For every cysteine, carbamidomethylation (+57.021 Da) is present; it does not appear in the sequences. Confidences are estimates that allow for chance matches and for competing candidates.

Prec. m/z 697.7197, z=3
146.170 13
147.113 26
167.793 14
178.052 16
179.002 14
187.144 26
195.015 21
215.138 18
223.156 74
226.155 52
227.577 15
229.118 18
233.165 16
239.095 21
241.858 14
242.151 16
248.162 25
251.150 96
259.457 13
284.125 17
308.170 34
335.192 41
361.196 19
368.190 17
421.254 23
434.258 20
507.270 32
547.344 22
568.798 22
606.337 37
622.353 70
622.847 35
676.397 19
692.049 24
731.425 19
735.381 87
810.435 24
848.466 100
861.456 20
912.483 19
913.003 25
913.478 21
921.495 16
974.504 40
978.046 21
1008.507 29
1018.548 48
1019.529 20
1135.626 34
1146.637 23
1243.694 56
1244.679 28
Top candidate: HLQQVELPKNEVEIVSTK (prob. 0.99)
Share of listed intensity explained: 61%
Cleavages seen: 13 of 17
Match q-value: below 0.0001
Peak annotations:
y1+	147.11
a2+	223.16
internal-PK	226.16
internal-VE	229.12
internal-LQ	242.15
y2+	248.16
b2+	251.15
y3+	335.19
b3-H2O+	361.20
b6++	368.19
y4+	434.26
b4+	507.27
y5+	547.34
b5+	606.34
y11++	622.35
y6+	676.40
precursor-NH3+++	692.05
b6+	735.38
b7+	848.47
y16-NH3++	912.48
b16-H2O++	913.48
y9+	1018.55
y10+	1146.64
y11+	1243.69

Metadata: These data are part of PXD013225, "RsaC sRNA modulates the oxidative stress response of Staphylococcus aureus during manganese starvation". The sample was taken from Staphylococcus aureus. The study examines how the atypical small RNA RsaC of Staphylococcus aureus controls the oxidative stress response, manganese import and nutritional immunity. Label-free proteomics compared cytoplasmic proteins of tested strains grown for 6 h in BHI or in manganese-depleted (chelex-treated) BHI with or without added MnCl2. Recorded for this sample: material: cytoplasmic proteins; method: label-free nanoLC-MS/MS. The protein sample was treated with trypsin for digestion.